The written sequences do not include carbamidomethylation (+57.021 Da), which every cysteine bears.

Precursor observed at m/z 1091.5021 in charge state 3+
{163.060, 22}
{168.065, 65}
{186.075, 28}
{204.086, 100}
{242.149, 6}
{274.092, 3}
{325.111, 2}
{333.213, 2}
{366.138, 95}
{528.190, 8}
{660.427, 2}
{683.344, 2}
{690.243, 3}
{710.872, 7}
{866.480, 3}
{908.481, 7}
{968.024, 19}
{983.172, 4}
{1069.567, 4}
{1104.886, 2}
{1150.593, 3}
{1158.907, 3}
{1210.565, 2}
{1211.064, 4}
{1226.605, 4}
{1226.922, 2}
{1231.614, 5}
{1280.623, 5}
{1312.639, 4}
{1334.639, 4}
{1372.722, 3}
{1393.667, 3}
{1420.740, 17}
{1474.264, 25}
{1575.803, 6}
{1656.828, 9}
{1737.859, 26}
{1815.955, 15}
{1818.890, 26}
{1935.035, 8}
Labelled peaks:
| m/z | ion |
|---|---|
| 333.213 | y3 |
| 660.427 | y6 |
| 242.149 | b2 |
| 168.065 | HexNAc-2H2O oxonium |
| 186.075 | HexNAc-H2O oxonium |
| 204.086 | HexNAc oxonium |
| 366.138 | HexHexNAc oxonium |
| 528.190 | Hex2HexNAc oxonium |
| 866.480 | Y0++ |
| 968.024 | Y1++ |
| 1069.567 | Y2++ |
| 1150.593 | Y3++ |
| 1231.614 | Y4++ |
| 1312.639 | Y5++ |
| 1935.035 | Y1 |
Sequences that fit:
1) LQLSNGN(+1540.53)MTLTLLSVK | strong, 90%
Elemental formula: C133H230N22O69S; Calculated mass: 3271.4886 Da; Precursor mass error: -1.3 ppm; Intensity explained: 63%; Backbone bonds with an ion: 3 of 15; Precursor neutral mass: 3271.484 Da

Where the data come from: For digestion, trypsin was used. Ions fragmented via HCD.